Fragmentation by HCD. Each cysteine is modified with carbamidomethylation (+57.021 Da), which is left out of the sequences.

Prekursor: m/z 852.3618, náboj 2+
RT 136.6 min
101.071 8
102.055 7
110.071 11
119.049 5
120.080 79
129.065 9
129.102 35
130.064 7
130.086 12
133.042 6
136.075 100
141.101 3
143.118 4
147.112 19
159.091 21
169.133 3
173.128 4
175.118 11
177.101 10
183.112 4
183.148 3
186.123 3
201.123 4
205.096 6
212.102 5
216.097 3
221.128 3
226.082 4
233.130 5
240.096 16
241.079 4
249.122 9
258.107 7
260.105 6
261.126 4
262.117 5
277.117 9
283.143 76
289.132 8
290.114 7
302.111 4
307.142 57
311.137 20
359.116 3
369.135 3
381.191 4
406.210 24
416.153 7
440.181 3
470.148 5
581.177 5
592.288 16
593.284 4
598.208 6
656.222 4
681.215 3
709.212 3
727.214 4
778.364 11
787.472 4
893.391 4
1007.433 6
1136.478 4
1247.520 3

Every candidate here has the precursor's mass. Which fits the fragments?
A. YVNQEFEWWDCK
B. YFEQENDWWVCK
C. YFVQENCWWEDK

(B)
Number of matched b and y ions: 2 for A, 10 for B and 2 for C.

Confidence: 99%
Peak labels: Imm-Q = 101.071 | Imm-E = 102.055 | Imm-F = 120.080 | y1-H2O = 129.102 | y1-NH3 = 130.086 | Imm-C(cam) = 133.042 | Imm-Y = 136.075 | y1 = 147.112 | Imm-W = 159.091 | int(EQ-H2O) = 240.096 | int(FE-CO) = 249.122 | int(EQ) = 258.107 | int(VC) = 260.105 | int(FE) = 277.117 | a2 = 283.143 | y2-H2O = 289.132 | y2-NH3 = 290.114 | int(DW) = 302.111 | y2 = 307.142 | b2 = 311.137 | int(END) = 359.116 | y3 = 406.210 | int(NDW) = 416.153 | b3 = 440.181 | y4 = 592.288 | y5 = 778.364 | y6 = 893.391 | y7 = 1007.433 | y8 = 1136.478 | y9-NH3 = 1247.520